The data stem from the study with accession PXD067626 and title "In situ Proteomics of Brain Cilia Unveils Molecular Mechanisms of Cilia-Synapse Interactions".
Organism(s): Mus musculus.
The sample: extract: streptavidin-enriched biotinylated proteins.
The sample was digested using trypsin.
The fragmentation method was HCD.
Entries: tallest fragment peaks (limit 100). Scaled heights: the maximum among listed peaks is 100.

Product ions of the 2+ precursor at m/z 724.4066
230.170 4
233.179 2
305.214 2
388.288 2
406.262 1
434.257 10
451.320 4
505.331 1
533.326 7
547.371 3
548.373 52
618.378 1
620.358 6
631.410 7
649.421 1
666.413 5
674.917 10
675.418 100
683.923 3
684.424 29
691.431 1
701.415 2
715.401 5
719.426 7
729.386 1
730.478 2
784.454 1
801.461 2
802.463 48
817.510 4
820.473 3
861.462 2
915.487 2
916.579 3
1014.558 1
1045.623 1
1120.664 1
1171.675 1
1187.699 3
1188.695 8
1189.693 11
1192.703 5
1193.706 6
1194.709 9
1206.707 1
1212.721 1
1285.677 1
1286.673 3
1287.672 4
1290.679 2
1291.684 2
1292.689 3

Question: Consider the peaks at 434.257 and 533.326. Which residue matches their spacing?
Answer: With a residue mass of 99.068, valine (V) matches the gap of 99.069.

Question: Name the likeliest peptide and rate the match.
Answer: (+304.21)-EVSVT(+79.97)PK(+304.21) (confident, 99%)

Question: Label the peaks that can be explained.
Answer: y1 at 451.320 | y2 at 548.373 | y3 at 729.386 | y5 at 915.487 | y6 at 1014.558 | b1 at 434.257 | b2 at 533.326 | b3 at 620.358 | b4 at 719.426 | y3-H3PO4 at 631.410 | y4-H3PO4 at 730.478 | y5-H3PO4 at 817.510 | y6-H3PO4 at 916.579 | b4-H2O at 701.415 | b5-H3PO4 at 802.463 | a1 at 406.262 | a2 at 505.331 | a4 at 691.431 | p-H3PO4^2 at 675.418 | p-H2O^2 at 715.401 | intact tag at 305.214

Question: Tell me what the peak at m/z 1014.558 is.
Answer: Identity of m/z 1014.558: y6 - the last 6 residues (VSVTPK), charge 1+.

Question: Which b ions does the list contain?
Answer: b1, b2, b3 and b4.

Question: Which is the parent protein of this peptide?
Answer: Dihydropyrimidinase-related protein 2 (Dpysl2, O08553), residues 505 to 511.